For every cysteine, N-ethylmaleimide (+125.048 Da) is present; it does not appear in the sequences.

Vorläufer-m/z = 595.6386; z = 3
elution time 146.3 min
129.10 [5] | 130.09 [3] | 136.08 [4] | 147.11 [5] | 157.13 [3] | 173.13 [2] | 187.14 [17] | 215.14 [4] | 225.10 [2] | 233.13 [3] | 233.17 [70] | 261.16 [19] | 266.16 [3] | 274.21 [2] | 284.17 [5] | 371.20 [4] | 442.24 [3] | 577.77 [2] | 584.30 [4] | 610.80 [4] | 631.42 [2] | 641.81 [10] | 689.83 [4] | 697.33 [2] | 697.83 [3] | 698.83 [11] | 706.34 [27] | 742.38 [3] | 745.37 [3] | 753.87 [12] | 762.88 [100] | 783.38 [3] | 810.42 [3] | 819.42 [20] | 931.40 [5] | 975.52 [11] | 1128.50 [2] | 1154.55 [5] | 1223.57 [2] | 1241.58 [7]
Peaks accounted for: y1 at 147.11; y2 at 284.17; y3 at 371.20; y4 at 442.24; y6 at 783.38; y9^2 at 584.30; y10^2 at 641.81; y11^2 at 706.34; y12^2 at 762.88; y13^2 at 819.42; b2 at 261.16; y1-H2O at 129.10; y1-NH3 at 130.09; y2-H2O at 266.16; y11-H2O^2 at 697.33; y12-H2O^2 at 753.87; y13-H2O^2 at 810.42; a2 at 233.17; internal-SH at 225.10; y11-H2O^2 M+1 at 697.83
Putative peptide: FLLEDRVECLASHK (confidence 99%)
PTMs: only the fixed ones; Molecular formula: C79H125N21O24S; Backbone bonds with an ion: 10 of 13; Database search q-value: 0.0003; Taxon: Drosophila melanogaster; Order not shown by the fragments: R6-E8, C9-L10

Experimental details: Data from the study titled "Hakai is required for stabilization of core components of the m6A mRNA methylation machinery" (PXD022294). Taxon: Drosophila melanogaster. Experimental condition: strain: S2R+; material: cells; genotype: control knockdown (lacZ dsRNA). The digest was prepared with trypsin. Instrument: Q Exactive Plus, HCD.